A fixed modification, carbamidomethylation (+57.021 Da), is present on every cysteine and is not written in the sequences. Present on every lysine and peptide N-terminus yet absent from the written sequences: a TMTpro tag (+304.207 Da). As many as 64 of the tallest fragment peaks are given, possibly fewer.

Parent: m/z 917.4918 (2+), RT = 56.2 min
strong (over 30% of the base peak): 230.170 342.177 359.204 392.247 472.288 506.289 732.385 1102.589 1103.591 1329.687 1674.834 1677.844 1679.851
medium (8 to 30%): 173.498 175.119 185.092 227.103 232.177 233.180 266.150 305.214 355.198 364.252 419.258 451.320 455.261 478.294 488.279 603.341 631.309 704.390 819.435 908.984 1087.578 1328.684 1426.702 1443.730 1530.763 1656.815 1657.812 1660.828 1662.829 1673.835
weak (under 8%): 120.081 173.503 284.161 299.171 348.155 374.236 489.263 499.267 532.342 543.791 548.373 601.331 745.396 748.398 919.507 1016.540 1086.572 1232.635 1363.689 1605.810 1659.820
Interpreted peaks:
| m/z | ion |
|---|---|
| 175.119 | y1 +R |
| 359.204 | y3 +PS |
| 472.288 | y4 +L |
| 601.331 | y5 +E |
| 748.398 | y6 +F |
| 819.435 | y7 +A |
| 1102.589 | y10 +PSV |
| 1328.684 | y12 +PE |
| 392.247 | b1 +S |
| 506.289 | b2 +N |
| 603.341 | b3 +P |
| 732.385 | b4 +E |
| 1086.572 | b8 |
| 342.177 | y3-NH3 |
| 455.261 | y4-NH3 |
| 488.279 | b2-H2O |
| 489.263 | b2-NH3 |
| 364.252 | a1 |
| 478.294 | a2 |
| 704.390 | a4 |
| 185.092 | internal-PS |
| 227.103 | internal-PE |
| 266.150 | internal-PSV-H2O |
| 284.161 | internal-PSV |
| 348.155 | internal-AFE |
| 355.198 | internal-PSVA |
| 631.309 | internal-PSVAFE |
| 120.081 | F immonium |
| 305.214 | intact tag |
Sequence: SNPEPSVAFELPSR
Reliability: probable
Molecular formula: C75[13C]7H129N19[15N]2O26
Calculated mass: 1832.9593 Da
Share of listed intensity explained: 50%
Backbone bonds with an ion: 10 of 13
Precursor neutral mass: 1832.969 Da
Stretches of unproven order: P5-V7, P12-S13

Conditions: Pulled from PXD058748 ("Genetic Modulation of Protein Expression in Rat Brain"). The sample is from Rattus norvegicus. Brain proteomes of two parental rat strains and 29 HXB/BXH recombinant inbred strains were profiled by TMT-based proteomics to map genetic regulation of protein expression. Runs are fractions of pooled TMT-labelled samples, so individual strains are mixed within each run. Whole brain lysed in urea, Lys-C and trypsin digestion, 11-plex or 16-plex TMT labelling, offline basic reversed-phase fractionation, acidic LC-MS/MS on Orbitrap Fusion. Conditions of this sample: material: whole brain. Digestion: trypsin. The instrument was Orbitrap Fusion, and the fragmentation method was HCD.